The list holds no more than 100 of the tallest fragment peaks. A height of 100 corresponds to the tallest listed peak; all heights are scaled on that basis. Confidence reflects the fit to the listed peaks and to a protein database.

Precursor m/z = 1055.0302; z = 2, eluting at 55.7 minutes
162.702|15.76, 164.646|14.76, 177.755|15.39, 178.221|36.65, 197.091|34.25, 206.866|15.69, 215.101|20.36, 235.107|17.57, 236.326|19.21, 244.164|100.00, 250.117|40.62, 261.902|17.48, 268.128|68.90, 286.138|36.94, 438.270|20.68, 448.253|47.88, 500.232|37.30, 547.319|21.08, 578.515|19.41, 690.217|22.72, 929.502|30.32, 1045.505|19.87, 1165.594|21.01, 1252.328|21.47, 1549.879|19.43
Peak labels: 244.164 = y2 +PK, 448.253 = y4 +GF, 547.319 = y5 +V, 215.101 = b2 +(ac)-AT, 286.138 = b3 +A, 500.232 = b5 +VD, 929.502 = y9-CH4SO, 197.091 = b2-H2O, 268.128 = b3-H2O
Proposed sequence: (ac)-ATAVDFDQLLEM(ox)VAVGFPK
Assignment confidence: low
Also possible: n/a

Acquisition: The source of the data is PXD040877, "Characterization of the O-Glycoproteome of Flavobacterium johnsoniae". Sample organism: Flavobacterium johnsoniae UW101. Recorded for this sample: strain: UW101; material: soluble fraction; extract: SDS-PAGE gel bands, trypsin digest. Enzyme used for proteolysis: trypsin. Data were collected on Orbitrap Fusion Lumos.